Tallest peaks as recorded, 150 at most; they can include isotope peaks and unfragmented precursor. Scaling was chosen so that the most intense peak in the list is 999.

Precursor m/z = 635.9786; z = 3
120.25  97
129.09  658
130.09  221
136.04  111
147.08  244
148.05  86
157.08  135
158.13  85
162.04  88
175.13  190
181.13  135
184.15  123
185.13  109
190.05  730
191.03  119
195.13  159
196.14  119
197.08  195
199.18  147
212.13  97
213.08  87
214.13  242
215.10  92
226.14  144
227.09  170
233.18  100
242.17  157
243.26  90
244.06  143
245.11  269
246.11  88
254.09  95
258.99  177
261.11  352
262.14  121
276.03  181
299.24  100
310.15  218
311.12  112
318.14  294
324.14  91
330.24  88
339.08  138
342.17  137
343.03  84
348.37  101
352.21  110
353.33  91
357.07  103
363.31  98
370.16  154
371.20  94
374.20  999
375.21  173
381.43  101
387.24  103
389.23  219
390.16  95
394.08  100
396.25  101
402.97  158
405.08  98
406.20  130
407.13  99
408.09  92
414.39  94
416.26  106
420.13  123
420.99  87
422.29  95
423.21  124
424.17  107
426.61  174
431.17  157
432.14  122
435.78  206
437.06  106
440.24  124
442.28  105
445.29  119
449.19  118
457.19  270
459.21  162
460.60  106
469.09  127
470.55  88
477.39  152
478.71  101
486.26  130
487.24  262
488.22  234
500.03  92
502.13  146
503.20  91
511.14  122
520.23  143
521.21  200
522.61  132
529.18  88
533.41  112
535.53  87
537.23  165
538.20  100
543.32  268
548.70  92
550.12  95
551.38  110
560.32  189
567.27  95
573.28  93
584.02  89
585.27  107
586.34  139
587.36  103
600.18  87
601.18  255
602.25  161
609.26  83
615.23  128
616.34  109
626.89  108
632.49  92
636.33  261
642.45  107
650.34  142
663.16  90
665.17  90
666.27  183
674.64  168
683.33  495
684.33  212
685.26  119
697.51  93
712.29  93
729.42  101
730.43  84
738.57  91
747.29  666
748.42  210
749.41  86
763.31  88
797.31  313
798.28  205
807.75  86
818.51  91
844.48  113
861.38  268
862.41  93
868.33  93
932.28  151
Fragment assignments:
ion	m/z
y1+	147.08
y2+	261.11
y3+	374.20
y4+	521.21
y5+	650.34
y6+	747.29
y7+	861.38
y12++	738.57
b1+	190.05
b2+	318.14
y1-H2O+	129.09
a1+	162.04
b3+ or y7++	431.17
y3+ iso1	375.21
y6+ iso1	748.42
y7+ iso1	862.41
Candidate sequences: {"[Acetyl]-M[Oxidation]QLKPM[Oxidation]EINPEM[Oxidation]LNK": 0.85, "M[Oxidation]QLK[Acetyl]PM[Oxidation]EINPEM[Oxidation]LNK": 0.15}
Calculated mass: 1904.9046 Da | Precursor mass error: +4.9 ppm | Matched intensity: 23% | Protein match: Ubiquitin carboxyl-terminal hydrolase isozyme L1 (Uchl1, Q00981) | Residues: 1-15 | Species: Rattus norvegicus

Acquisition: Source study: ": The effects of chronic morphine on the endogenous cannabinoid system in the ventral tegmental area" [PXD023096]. The specimen is from Rattus norvegicus. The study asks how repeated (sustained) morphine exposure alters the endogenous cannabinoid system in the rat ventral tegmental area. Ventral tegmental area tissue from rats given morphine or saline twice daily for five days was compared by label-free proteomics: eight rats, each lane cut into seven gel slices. Conditions of this sample: strain: Sprague Dawley; material: ventral tegmental area tissue; extract: RIPA lysate, SDS-PAGE in-gel trypsin digest. Measurements were performed with Orbitrap Fusion Lumos as the instrument. Low-resolution MS/MS; allow 0.5 m/z on fragment masses.